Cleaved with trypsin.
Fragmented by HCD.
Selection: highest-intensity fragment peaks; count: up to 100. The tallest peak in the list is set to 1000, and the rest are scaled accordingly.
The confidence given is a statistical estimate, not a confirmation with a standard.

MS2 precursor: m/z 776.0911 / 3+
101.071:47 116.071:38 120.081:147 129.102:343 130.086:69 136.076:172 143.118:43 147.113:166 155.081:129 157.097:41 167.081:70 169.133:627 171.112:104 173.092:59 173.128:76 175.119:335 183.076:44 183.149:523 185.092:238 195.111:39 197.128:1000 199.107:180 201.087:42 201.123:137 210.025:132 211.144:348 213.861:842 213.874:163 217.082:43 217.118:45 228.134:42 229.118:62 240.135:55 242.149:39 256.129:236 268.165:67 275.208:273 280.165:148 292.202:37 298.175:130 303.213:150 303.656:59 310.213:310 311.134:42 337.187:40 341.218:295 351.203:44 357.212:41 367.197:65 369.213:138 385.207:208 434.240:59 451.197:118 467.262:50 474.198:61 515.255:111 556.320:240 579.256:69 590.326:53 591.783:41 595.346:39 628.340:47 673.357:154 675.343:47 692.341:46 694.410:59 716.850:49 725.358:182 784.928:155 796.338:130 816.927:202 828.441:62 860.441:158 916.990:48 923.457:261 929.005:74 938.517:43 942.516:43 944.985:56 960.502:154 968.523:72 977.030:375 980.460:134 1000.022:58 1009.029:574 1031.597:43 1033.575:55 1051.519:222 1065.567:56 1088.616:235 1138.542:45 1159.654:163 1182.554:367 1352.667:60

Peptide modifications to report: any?
Yes; oxidation on M10.

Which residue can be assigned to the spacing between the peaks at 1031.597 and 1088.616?
Difference 57.019, in line with glycine (G) (residue mass 57.021).

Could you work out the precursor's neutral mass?
2325.251 Da, i.e. (m/z − 1.00728) × 3.

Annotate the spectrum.
147.113 -> y1 +K, 275.208 -> y2 +K, 590.326 -> y4 +WE, 1031.597 -> y8, 1088.616 -> y9 +G, 1159.654 -> y10 +A, 816.927 -> y14 2+, 860.441 -> y15 2+ +S, 916.990 -> y16 2+ +L, 960.502 -> y17 2+ +S, 1009.029 -> y18 2+ +P, 1065.567 -> y19 2+ +L, 197.128 -> b2 +VP, 310.213 -> b3 +L, 694.410 -> b7, 129.102 -> y1-H2O, 130.086 -> y1-NH3, 784.928 -> y14-CH4SO 2+, 828.441 -> y15-CH4SO 2+, 977.030 -> y18-CH4SO 2+, 1000.022 -> y18-H2O 2+, 1033.575 -> y19-CH4SO 2+, 292.202 -> b3-H2O, 169.133 -> a2, 280.165 -> internal-LPS-H2O, 298.175 -> internal-LPS, 385.207 -> internal-PSLS, 474.198 -> internal-PTM(+15.99)Q, 595.346 -> internal-PLPSLS, 101.071 -> immonium Q

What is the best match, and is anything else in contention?
VPLPSLSPTM(+15.99)QAGTIARWEKK - high

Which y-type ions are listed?
y1, y2, y4, y8, y9, y10, y14, y15, y16, y17, y18 and y19.

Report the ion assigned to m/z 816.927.
Ion y14 2+ is the peak at m/z 816.927: the last 14 residues (PTMQAGTIARWEKK), charge 2+.

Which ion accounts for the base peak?
You are looking at b2 at m/z 197.128, which corresponds to the first 2 residues (VP), charge 1+.